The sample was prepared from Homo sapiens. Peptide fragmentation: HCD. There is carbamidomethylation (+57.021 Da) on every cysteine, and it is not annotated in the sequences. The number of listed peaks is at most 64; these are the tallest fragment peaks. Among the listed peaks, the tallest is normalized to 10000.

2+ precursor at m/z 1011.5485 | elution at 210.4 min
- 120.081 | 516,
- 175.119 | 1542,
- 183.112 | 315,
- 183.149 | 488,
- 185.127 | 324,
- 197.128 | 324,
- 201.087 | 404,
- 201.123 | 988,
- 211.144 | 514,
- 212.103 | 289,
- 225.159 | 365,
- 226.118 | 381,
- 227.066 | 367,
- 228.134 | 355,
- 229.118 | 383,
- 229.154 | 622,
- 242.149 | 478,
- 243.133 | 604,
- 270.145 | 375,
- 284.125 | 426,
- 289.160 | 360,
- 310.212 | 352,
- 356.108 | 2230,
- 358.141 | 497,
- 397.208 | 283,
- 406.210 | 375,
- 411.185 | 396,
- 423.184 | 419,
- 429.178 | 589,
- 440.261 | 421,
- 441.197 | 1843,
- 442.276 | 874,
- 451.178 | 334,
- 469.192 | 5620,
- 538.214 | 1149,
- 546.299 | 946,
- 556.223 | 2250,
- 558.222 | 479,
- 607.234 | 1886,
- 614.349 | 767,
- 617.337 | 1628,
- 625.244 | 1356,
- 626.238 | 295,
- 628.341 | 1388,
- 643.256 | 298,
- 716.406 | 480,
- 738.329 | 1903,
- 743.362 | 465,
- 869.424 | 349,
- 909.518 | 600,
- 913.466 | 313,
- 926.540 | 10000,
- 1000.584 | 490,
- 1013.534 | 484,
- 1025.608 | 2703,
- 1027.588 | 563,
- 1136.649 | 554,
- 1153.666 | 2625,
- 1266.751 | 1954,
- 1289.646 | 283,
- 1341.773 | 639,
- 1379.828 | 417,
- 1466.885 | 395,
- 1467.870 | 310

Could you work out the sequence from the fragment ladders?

Precursor record: m/z 1011.5485 | charge 2+ | neutral mass 2021.082 Da.

y series | from C-terminus | start H2O + H+ (19.018):
y1 175.119: +156.101 = R
y2 289.160: +114.041 = N
y 546.299: +257.139 = a gap consistent with E + K, or R + T
y 617.337: +71.038 = A
y 716.406: +99.069 = V
y 926.540: +210.134 = a gap consistent with L/I + P
y 1025.608: +99.068 = V
y 1153.666: +128.058 = Q
y 1266.751: +113.085 = L/I
y 1379.828: +113.077 = L/I
From the end of the y ladder to the whole peptide (MH+): 642.26 = a gap that this step does not resolve

In the b series, reading runs from the N-terminus and begins at a proton (1.007):
b 227.066: +226.059 = a gap that this step does not resolve
b 356.108: +129.042 = E
b 469.192: +113.084 = L/I
b 556.223: +87.031 = S
b 643.256: +87.033 = S
b 869.424: +226.168 = perhaps L/I + L/I

Result: <226.059>ELSSLLQV<210.134>VA<257.139>NR, incomplete where a mass is shown. L stands for leucine or isoleucine, which have the same mass.

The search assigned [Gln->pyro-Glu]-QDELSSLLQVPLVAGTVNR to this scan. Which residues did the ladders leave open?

- [Gln->pyro-Glu]-QD: calculated 226.059, observed 226.059
- PL: calculated 210.137, observed 210.134
- GTV: calculated 257.138, observed 257.139
Total: 2021.079 Da calculated, 2021.082 Da from the precursor.

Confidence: high
Peak labels:
175.119: y1
289.160: y2
546.299: y5
617.337: y6
716.406: y7
926.540: y9
1025.608: y10
1153.666: y11
1266.751: y12
1379.828: y13
227.066: b2
356.108: b3
469.192: b4
556.223: b5
643.256: b6
869.424: b8
909.518: y9-NH3
1136.649: y11-NH3
451.178: b4-H2O
538.214: b5-H2O
625.244: b6-H2O
738.329: b7-H2O
441.197: a4
183.112: LS-H2O internal
183.149: PL-CO internal
197.128: VP internal
201.123: LS internal
211.144: PL internal
228.134: QV internal
242.149: LQ internal
243.133: EL internal
310.212: VPL internal